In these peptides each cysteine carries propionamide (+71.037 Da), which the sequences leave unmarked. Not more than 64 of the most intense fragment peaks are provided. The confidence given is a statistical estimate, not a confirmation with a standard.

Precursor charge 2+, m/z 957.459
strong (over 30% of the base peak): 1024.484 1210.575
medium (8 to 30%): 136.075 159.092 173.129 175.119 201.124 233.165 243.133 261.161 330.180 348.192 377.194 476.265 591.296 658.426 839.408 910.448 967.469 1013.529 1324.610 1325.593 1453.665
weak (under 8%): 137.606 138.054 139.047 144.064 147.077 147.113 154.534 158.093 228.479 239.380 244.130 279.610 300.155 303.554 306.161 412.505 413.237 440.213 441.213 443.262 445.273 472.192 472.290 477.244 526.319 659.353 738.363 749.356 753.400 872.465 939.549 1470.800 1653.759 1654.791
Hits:
1) LFSIENWGGATFDVAMR	fairly confident
Modifications: none | Share of listed intensity explained: 66% | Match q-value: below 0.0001 | From protein: Pyruvate carboxylase, mitochondrial (PC, Q29RK2) | Location: 601-617 | Organism: Bos taurus | Residues whose order the peaks leave open: L1-F2
Assignments: 158.093 is y1-NH3, 159.092 is W immonium, 173.129 is internal SI-CO, 175.119 is y1, 201.124 is internal SI, 233.165 is a2, 243.133 is internal IE, 261.161 is b2, 306.161 is y2, 330.180 is b3-H2O, 348.192 is b3, 377.194 is y3, 443.262 is b4-H2O, 476.265 is y4, 591.296 is y5, 738.363 is y6, 839.408 is y7, 910.448 is y8, 967.469 is y9, 1024.484 is y10, 1210.575 is y11, 1324.610 is y12, 1453.665 is y13, 1653.759 is y15

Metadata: Species of origin: Bos taurus. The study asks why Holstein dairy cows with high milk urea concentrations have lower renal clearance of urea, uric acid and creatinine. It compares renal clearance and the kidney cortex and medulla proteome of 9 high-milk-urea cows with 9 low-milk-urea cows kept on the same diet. The sample: strain: German Holstein; material: kidney cortex and medulla; medium: total mixed ration, 15% crude protein. Proteins were digested with trypsin. Instrument for these spectra: Q Exactive HF.